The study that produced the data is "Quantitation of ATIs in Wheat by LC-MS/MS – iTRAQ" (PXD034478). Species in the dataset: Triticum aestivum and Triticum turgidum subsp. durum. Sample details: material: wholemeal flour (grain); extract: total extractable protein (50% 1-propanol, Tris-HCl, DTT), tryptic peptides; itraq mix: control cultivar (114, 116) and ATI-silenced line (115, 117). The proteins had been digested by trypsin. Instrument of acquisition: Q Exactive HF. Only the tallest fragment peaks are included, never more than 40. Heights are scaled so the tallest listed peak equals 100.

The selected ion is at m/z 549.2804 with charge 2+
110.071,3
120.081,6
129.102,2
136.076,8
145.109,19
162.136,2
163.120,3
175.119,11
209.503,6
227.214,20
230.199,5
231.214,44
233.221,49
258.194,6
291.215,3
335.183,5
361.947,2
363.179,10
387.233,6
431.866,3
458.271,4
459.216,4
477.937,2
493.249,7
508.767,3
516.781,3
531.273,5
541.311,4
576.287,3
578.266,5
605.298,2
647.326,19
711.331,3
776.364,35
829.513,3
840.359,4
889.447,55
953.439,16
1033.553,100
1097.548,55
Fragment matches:
mz,ion
175.12,y1
493.25,y4
711.33,y6
840.36,y7
258.19,b1
387.23,b2
458.27,b3
605.30,b4
576.29,y5-64
647.33,y6-64
776.36,y7-64
541.31,b4-64
230.20,a1
1097.55,parent
120.08,imm. F
145.11,intact tag
Likeliest peptide: [iTRAQ4plex]-LEAM[Oxidation]GFNR (90%)
Formula: C44[13C]3H76N13[15N]O14S
Share of listed intensity explained: 35%
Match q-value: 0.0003
Observed mass: 1096.546 Da